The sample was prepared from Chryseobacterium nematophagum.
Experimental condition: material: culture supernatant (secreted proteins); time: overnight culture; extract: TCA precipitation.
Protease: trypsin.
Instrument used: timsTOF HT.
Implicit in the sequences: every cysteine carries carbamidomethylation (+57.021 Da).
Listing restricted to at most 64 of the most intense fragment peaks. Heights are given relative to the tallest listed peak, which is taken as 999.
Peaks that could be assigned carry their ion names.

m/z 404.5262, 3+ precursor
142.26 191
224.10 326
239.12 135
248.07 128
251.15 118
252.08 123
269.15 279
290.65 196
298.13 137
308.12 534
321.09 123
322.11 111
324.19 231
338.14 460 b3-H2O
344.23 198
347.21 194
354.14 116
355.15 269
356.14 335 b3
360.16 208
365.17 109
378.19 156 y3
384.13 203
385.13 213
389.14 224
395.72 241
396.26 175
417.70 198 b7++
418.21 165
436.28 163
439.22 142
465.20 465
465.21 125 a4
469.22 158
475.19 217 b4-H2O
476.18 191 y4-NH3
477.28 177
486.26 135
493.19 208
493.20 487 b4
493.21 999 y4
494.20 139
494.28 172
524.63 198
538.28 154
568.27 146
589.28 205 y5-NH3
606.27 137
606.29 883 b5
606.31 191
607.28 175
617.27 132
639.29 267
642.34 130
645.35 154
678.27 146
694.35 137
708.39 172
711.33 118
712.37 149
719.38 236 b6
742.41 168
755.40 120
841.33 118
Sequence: HSMHIIDCAK
Match confidence: 0.99
Modified residues: only the fixed ones; Formula: C50H82N16O15S2; Calculated mass: 1210.5587 Da; Precursor mass error: -1.6 ppm; Matched intensity: 32%; Cleavages seen: 5 of 9; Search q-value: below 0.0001; Order taken from the database: H1-M3, C8-K10